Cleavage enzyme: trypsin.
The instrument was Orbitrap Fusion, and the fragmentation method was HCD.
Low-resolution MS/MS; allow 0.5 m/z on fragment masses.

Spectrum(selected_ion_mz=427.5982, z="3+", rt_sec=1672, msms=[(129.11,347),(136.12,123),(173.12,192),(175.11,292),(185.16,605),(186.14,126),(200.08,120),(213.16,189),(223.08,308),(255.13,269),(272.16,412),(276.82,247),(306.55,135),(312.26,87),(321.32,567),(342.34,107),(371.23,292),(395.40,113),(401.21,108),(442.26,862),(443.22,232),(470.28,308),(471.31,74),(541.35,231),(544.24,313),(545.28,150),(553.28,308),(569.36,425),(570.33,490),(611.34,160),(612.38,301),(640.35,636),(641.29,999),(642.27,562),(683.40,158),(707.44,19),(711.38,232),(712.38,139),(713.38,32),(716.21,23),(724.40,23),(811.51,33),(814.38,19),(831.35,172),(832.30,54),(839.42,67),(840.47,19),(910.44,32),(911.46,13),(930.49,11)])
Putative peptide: SRLLVAAQAVPR
Reliability: firm
Error: +0.2 ppm
Neutral mass: 1279.773 Da
Interpreted peaks: 175.11 [y1+], 255.13 [y2-NH3+], 272.16 [y2+], 321.32 [y6++], 371.23 [y3+], 442.26 [y4+], 443.22 [y4+ iso1], 470.28 [b4+], 471.31 [b4+ iso1], 541.35 [a5+], 569.36 [b5+], 570.33 [y5+], 640.35 [b6+], 641.29 [y6+], 711.38 [b7+], 811.51 [y8+], 839.42 [b8+], 840.47 [b8+ iso1], 910.44 [b9+], 911.46 [b9+ iso1]